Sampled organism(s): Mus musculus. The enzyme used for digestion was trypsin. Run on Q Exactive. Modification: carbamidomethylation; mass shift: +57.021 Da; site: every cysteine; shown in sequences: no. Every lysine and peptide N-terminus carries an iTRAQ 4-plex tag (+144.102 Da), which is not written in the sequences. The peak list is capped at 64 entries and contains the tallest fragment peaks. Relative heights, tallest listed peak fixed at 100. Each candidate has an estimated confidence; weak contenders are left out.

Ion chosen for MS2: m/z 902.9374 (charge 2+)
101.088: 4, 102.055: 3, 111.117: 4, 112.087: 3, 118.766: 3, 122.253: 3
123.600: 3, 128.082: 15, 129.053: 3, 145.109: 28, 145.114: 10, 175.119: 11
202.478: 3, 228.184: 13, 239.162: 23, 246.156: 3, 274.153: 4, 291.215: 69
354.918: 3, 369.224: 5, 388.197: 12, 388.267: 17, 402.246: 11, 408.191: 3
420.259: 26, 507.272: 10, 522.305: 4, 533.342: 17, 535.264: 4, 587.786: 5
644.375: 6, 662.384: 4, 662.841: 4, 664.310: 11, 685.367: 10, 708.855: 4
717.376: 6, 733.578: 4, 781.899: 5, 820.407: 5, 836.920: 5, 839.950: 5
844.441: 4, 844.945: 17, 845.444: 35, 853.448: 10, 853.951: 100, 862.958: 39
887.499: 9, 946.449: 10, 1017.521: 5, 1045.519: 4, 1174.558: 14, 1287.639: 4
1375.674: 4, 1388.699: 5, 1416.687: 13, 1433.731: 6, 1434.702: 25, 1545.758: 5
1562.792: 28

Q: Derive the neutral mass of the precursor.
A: 1803.860 Da, calculated as (m/z − 1.00728) × 2.

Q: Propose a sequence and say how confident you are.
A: ENFERGS[+79.9663]VELEK
Reliability: 99%

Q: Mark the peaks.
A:
y1 +K 291.215
y2 +E 420.259
y3 +L 533.342
y4 +E 662.384
b1 +E 274.153
b2 +N 388.197
b3 +F 535.264
b4 +E 664.310
b5 +R 820.407
y2-H2O 402.246
y4-H2O 644.375
y7-H3PO4 887.499
y8-H3PO4 2+ 522.305
y11-H3PO4 2+ 717.376
b7-H3PO4 946.449
b8-H3PO4 1045.519
b9-H3PO4 1174.558
b9-H3PO4 2+ 587.786
b10-H3PO4 1287.639
b11-H3PO4 1416.687
b11-H3PO4 2+ 708.855
a1 246.156
a3 507.272
precursor-H3PO4 2+ 853.951
imm E 102.055
imm R-NH3 112.087
cleaved tag 145.109

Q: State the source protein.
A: Intersectin-1 (Itsn1, Q9Z0R4), residues 355 to 366.

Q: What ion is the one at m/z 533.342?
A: You are looking at y3 at m/z 533.342, which corresponds to the last 3 residues (LEK), charge 1+.